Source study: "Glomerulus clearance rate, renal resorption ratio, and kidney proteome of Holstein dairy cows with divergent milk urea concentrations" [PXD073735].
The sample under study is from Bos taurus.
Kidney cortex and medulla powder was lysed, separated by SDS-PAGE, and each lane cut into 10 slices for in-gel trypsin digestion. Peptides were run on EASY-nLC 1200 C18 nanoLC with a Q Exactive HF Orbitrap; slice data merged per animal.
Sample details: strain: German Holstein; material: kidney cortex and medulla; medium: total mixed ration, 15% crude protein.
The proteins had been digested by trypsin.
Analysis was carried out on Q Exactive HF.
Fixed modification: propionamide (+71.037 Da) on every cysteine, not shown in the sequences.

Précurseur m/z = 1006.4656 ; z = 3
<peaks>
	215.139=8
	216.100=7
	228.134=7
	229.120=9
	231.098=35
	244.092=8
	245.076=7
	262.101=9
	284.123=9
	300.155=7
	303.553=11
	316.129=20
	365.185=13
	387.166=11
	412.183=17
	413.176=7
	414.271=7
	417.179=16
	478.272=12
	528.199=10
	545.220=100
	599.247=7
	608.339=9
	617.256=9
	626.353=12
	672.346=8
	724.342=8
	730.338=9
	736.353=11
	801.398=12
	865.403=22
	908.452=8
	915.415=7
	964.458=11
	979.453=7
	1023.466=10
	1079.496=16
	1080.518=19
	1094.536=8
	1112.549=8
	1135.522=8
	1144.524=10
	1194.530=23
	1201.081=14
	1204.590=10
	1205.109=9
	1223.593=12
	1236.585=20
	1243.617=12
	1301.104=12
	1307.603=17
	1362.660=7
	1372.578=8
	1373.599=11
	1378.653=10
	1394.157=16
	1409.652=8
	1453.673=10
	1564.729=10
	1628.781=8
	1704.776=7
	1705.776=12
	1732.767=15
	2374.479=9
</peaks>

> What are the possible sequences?
TEWEALELTDHQWALDDVEEELM(+15.99)AK - 0.99

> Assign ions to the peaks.
365.19 = y3; 478.27 = y4; 736.35 = y6; 865.40 = y7; 964.46 = y8; 1079.50 = y9; 1194.53 = y10; 1307.60 = y11; 1378.65 = y12; 1564.73 = y13; 915.42 = y15++; 1023.47 = y17++; 1144.52 = y19++; 1201.08 = y20++; 1236.59 = y21++; 1301.10 = y22++; 1394.16 = y23++; 231.10 = b2; 417.18 = b3; 617.26 = b5; 730.34 = b6; 1453.67 = b12; 414.27 = y4-CH4SO; 801.40 = y7-CH4SO; 1628.78 = y14-CH4SO; 1135.52 = y19-H2O++; 1204.59 = y21-CH4SO++; 528.20 = b4-H2O; 599.25 = b5-H2O; 215.14 = int LT; 229.12 = int LD; 300.16 = int ALD; 316.13 = int EW; 387.17 = int WEA